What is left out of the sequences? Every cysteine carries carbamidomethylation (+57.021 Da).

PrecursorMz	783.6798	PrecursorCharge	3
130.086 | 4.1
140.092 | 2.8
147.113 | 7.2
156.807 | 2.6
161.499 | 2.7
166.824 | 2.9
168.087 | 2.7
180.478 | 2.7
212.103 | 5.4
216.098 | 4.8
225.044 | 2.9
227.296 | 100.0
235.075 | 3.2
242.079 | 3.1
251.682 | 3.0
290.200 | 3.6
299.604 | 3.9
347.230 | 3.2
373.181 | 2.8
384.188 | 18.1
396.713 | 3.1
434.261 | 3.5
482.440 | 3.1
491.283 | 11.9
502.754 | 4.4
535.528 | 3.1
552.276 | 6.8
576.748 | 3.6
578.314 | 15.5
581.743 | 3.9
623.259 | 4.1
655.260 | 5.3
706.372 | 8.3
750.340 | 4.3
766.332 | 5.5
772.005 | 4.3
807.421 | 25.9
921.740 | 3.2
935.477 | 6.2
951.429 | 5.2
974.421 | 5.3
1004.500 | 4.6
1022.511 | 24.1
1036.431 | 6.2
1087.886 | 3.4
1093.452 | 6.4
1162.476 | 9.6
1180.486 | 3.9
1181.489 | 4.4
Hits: {"APNTPASGAN[Ammonia-loss]GDGSM[Oxidation]SQTQSGSTVK": 0.55}
Precursor neutral mass: 2348.018 Da
Identified fragments: y8 = 807.421, y10 = 1022.511, b4 = 384.188, y6 = 578.314, y5 = 491.283, b14-H2O = 1162.476, y7 = 706.372, y1 = 147.113, b6 = 552.276, b13 = 1093.452, b12 = 1036.431, y9 = 935.477, int(PN) = 212.103, y21-H2O^2 = 974.421, int(NT) = 216.098, y10-H2O = 1004.500, b14 13C = 1181.489, y10-H2O^2 = 502.754, b9-NH3 = 750.340, y1-NH3 = 130.086, b14 = 1180.486, y4 = 434.261, int(SM[Oxidation]) = 235.075, y3 = 347.230

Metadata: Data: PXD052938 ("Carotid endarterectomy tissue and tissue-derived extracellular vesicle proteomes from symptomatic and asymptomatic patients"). Biological source: Homo sapiens. The proteins had been digested by trypsin. Precursors were fragmented using HCD; instrument: Orbitrap Exploris 480.